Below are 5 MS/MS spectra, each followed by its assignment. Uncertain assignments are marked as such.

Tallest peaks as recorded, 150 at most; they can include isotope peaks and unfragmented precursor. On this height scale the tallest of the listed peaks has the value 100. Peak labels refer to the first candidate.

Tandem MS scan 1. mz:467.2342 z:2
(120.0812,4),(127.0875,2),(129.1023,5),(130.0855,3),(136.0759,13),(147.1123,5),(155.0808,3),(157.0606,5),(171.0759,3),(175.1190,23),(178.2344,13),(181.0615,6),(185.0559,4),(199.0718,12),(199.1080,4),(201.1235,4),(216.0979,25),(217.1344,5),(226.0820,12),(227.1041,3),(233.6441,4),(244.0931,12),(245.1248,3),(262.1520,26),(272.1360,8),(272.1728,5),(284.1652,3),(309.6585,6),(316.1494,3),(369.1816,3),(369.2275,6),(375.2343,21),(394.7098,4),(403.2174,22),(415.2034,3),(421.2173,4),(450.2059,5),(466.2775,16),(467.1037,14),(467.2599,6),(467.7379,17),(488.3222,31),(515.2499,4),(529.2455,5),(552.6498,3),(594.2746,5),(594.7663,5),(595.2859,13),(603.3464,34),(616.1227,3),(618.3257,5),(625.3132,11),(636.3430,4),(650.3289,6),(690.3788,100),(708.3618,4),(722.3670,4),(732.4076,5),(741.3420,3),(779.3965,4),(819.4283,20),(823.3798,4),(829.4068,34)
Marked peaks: 690.3788 y6, 603.3464 y5, 488.3222 y4, 262.1520 y2, 216.0979 a2, 175.1190 y1, 375.2343 y3, 819.4283 y7, 244.0931 b2, 226.0820 b2-18, 201.1235 internal LS, 316.1494 internal SDL, 741.3420 b7-18, 245.1248 y2-17
Rank 1: NESDLLSR
Confidence: 98%
Molecular formula: C37H64N12O16 | Matched intensity: 49% | Organism: Trichoplusia ni

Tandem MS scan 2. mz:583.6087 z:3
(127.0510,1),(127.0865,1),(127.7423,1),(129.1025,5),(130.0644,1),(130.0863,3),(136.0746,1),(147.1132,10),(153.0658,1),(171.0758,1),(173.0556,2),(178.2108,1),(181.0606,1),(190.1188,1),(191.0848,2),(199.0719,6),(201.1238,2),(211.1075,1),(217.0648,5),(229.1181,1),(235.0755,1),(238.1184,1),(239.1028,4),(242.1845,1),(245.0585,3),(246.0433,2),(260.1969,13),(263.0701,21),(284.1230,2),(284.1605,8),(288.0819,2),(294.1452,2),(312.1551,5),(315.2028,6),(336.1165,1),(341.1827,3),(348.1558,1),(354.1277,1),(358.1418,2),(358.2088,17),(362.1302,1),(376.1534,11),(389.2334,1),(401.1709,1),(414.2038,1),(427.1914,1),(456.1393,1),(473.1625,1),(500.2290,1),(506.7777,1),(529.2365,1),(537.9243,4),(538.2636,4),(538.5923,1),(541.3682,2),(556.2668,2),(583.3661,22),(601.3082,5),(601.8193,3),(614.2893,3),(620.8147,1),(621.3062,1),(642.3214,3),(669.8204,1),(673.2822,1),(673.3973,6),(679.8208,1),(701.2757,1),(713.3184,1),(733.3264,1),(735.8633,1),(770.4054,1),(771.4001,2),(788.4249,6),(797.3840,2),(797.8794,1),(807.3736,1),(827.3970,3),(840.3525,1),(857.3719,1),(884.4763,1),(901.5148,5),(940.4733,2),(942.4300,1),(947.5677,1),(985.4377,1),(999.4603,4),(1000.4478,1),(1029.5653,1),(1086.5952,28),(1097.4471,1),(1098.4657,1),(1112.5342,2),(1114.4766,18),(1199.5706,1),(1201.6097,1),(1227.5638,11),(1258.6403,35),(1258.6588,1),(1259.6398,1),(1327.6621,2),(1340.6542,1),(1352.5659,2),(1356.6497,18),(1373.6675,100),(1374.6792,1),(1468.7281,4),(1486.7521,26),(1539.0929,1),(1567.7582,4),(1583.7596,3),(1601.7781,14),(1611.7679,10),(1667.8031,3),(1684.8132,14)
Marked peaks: -
Rank 1: unassigned

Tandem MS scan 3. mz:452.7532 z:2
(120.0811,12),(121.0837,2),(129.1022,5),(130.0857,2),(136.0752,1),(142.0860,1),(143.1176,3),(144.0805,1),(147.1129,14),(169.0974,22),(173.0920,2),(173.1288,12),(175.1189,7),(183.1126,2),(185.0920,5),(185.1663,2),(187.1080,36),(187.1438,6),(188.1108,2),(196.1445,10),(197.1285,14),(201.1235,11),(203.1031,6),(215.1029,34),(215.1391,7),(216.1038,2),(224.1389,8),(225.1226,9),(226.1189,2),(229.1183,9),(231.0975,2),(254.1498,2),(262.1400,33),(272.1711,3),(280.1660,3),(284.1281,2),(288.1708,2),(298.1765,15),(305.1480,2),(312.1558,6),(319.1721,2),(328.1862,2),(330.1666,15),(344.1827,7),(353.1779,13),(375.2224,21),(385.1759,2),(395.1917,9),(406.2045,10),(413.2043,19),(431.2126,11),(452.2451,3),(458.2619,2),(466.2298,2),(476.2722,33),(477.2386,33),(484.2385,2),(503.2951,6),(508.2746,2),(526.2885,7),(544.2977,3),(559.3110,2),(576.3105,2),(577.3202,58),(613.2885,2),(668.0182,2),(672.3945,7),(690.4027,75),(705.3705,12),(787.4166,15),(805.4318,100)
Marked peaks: 805.4318 y7, 690.4027 y6, 577.3202 y5, 187.1080 a2, 215.1029 b2, 262.1400 y2, 476.2722 y4, 375.2224 y3, 787.4166 y7-18, 330.1666 internal DLT, 197.1285 internal LT-18, 147.1129 y1, 201.1235 internal DL-28, 431.2126 internal DLTT, 229.1183 internal DL, 672.3945 y6-18, 215.1391 internal LT, 312.1558 internal DLT-18, 203.1031 internal TT, 187.1438 internal LT-28, 129.1022 y1-18, 185.0920 internal TT-18, 130.0857 y1-17, 188.1108 a2 iso1, 559.3110 y5-18, 458.2619 y4-18, 216.1038 b2 iso1, 328.1862 b3
Rank 1: VDLTTLDK
Confidence: 99%
Molecular formula: C39H69N9O15 | Matched intensity: 67% | Organism: Trichoplusia ni

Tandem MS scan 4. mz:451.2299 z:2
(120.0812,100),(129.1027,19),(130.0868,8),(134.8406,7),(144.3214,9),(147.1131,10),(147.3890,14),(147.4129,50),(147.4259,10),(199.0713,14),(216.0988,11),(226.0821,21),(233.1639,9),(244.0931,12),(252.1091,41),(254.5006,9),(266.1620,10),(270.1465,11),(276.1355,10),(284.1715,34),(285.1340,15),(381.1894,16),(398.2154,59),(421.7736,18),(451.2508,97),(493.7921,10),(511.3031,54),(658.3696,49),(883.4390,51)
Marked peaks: 120.0812 imm. F, 398.2154 y3, 511.3031 y4, 658.3696 y5, 252.1091 internal NH, 284.1715 y2, 226.0821 b2-18, 129.1027 y1-18, 381.1894 y3-17, 244.0931 b2, 216.0988 a2, 266.1620 y2-18, 147.1131 y1, 130.0868 y1-17
Rank 1: ENFLNHK
Confidence: 90%
Molecular formula: C40H60N12O12 | Matched intensity: 57% | Organism: Trichoplusia ni

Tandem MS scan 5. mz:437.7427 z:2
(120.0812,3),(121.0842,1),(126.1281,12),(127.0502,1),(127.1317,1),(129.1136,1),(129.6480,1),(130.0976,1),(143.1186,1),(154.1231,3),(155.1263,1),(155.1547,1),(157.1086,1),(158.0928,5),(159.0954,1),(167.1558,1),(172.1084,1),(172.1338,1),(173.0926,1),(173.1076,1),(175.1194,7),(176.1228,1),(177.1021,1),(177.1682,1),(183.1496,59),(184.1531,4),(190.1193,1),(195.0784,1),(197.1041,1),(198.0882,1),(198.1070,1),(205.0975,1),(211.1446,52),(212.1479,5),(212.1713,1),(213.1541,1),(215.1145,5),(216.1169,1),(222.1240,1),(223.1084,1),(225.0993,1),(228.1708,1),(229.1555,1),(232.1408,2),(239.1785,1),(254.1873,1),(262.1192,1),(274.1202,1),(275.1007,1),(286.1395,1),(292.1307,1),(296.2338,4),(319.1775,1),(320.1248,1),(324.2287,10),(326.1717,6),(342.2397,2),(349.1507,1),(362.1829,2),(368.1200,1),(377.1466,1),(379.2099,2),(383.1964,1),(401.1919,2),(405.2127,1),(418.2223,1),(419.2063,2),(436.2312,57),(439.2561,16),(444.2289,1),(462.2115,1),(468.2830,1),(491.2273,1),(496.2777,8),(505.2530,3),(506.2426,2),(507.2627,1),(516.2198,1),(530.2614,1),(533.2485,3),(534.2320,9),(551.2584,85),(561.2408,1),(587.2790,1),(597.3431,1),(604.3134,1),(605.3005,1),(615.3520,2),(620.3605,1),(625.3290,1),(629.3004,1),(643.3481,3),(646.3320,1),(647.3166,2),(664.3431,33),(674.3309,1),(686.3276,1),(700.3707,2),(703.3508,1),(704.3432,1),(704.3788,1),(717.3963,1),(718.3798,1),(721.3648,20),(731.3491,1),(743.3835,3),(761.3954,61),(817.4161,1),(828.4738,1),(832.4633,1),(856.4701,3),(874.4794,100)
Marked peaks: -
Rank 1: no reliable match

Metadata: The study's record names Spodoptera frugiperda and Trichoplusia ni. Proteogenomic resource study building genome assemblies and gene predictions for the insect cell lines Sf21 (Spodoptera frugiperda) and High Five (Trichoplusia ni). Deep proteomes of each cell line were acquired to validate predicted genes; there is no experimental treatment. Digestion protease: trypsin. The software merged each recognised isotope cluster into one peak at charge 1.